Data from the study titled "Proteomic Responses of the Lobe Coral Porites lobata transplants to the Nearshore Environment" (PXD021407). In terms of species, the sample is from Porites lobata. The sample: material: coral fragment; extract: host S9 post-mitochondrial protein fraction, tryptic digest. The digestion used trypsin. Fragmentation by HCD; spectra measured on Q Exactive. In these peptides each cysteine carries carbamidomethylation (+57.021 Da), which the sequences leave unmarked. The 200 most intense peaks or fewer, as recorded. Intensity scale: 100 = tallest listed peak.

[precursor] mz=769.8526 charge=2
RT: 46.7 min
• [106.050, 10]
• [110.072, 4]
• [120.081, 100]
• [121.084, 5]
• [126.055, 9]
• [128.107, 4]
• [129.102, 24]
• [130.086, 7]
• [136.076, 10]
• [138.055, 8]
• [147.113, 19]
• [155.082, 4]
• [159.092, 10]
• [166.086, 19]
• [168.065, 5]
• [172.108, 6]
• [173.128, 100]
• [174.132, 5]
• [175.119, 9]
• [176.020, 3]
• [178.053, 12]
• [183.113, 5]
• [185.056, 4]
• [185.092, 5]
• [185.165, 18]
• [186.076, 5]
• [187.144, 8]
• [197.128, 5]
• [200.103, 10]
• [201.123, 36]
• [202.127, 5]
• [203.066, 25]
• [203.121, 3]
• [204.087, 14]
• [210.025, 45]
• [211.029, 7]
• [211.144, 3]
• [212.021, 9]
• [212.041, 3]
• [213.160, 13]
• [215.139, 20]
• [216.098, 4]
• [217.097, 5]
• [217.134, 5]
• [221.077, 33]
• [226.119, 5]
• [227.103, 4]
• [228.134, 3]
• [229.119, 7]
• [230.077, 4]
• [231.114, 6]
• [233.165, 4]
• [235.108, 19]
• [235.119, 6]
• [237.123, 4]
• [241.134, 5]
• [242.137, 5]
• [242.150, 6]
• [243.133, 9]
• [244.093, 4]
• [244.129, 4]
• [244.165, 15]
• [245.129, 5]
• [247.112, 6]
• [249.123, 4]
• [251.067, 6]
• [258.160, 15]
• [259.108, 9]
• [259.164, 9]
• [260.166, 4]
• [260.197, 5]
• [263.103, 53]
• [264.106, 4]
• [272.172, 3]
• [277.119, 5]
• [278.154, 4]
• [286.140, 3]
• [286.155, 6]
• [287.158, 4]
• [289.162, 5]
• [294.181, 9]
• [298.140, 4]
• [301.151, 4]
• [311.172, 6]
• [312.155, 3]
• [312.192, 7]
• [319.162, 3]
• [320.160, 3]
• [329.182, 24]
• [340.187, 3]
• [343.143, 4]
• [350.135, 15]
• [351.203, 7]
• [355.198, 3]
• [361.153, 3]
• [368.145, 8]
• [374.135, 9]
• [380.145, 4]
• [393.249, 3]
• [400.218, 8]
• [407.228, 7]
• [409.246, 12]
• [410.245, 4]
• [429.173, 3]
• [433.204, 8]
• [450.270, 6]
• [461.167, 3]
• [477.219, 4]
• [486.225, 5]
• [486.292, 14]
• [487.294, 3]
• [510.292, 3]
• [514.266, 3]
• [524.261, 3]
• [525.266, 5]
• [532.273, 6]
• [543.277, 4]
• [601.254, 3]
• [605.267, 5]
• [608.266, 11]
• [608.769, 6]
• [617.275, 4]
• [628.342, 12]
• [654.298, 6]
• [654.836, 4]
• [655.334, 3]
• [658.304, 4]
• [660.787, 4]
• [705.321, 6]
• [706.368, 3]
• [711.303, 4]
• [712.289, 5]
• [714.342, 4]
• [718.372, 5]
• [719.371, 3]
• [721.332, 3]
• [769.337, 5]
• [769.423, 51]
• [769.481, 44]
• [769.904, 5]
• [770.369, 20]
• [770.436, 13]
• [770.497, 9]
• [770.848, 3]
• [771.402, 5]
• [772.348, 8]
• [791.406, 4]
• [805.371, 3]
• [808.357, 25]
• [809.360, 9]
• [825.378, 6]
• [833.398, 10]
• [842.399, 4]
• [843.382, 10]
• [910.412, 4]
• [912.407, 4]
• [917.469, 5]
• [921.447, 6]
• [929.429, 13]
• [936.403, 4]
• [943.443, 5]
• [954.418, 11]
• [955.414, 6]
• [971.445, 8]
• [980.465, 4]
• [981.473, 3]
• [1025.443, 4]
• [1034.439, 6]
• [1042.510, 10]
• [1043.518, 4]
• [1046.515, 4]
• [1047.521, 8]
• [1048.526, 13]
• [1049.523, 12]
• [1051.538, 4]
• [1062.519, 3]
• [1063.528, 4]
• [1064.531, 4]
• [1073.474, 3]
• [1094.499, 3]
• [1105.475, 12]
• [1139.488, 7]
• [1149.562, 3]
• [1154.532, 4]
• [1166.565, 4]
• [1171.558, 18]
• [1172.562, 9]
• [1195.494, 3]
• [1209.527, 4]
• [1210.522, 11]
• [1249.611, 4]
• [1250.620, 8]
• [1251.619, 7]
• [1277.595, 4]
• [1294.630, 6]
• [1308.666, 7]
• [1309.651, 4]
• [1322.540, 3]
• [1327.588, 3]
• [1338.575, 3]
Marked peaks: 106.050: y1 +S, 221.077: y2 +D, 368.145: y3 +F, 910.412: y8, 1025.443: y9 +D, 1139.488: y10 +N, 1210.522: y11 +A, 1338.575: y12 +Q, 201.123: b2 +SI, 329.182: b3 +Q, 400.218: b4 +A, 514.266: b5 +N, 929.429: b9, 1042.510: b10 +L, 1171.558: b11 +E, 203.066: y2-H2O, 350.135: y3-H2O, 660.787: y12-H2O^2, 183.113: b2-H2O, 311.172: b3-H2O, 312.155: b3-NH3, 912.407: b9-NH3, 1154.532: b11-NH3, 173.128: a2, 286.140: int. GDL, 301.151: int. DKG, 429.173: int. QAND, 120.081: imm. F, 121.084: imm. F 13C, 174.132: a2 13C, 202.127: b2 13C, 1043.518: b10 13C, 1172.562: b11 13C
Best match: SIQANDKGDLEFDS (confidence 99%)
PTMs: none; Monoisotopic mass: 1537.6896 Da; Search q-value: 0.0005; Source protein: ADF-H domain-containing protein (PLOB_00042993, A0ABN8N3I1); Species: Porites lobata; Termini: one end was not made by the enzyme; Residues the ladder does not order: S1-I2, K7-D9